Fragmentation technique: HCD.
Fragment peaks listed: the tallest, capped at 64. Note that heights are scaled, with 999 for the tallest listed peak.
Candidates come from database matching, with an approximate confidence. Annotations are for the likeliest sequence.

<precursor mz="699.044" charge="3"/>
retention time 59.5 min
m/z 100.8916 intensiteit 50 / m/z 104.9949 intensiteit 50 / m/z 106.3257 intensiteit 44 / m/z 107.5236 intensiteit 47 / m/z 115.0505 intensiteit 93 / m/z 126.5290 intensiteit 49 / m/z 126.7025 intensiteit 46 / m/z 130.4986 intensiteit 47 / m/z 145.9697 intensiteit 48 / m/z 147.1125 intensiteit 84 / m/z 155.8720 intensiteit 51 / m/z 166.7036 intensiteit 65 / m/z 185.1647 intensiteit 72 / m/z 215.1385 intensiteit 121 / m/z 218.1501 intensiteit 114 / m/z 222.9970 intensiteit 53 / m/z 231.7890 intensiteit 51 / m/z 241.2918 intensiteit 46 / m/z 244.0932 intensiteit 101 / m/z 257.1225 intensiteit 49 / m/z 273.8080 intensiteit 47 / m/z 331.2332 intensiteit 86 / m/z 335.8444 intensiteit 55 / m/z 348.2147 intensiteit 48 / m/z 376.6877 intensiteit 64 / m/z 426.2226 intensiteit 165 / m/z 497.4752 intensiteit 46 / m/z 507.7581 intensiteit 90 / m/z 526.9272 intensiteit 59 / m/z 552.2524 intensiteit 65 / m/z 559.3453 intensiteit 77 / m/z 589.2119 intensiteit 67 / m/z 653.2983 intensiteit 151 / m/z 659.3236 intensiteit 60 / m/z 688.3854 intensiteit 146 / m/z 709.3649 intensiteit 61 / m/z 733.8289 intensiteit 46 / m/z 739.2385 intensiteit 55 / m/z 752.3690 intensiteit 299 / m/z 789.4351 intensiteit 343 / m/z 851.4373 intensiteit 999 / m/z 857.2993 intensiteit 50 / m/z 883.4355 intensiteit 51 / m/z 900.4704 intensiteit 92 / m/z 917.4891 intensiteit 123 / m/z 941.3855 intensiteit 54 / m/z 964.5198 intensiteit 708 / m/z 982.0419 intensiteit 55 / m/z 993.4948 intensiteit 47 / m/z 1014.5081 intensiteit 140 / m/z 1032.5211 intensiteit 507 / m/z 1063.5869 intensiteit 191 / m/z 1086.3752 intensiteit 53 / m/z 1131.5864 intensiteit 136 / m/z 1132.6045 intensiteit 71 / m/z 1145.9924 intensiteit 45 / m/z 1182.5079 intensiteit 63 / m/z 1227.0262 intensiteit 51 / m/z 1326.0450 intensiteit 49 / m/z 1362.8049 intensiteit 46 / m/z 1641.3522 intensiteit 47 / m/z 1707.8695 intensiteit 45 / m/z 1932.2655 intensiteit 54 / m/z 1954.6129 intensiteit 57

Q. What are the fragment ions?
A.
147.1125,y1
218.1501,y2
331.2332,y3
559.3453,y5
688.3854,y6
789.4351,y7
917.4891,y8
1032.5211,y9
1131.5864,y10
115.0505,b1
257.1225,b3
552.2524,b6
653.2983,b7
752.3690,b8
376.6877,b8++
851.4373,b9
426.2226,b9++
964.5198,b10
1063.5869,b11
900.4704,y8-NH3
1014.5081,y9-H2O
507.7581,y9-H2O++
244.0932,int. DQ

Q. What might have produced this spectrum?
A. (+43.01)-AAATGHTVVLVDQTEDILAK (high, 99%)

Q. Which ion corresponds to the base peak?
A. m/z 851.4373 is identified as b9, representing the first 9 residues (AAATGHTVV), charge 1+.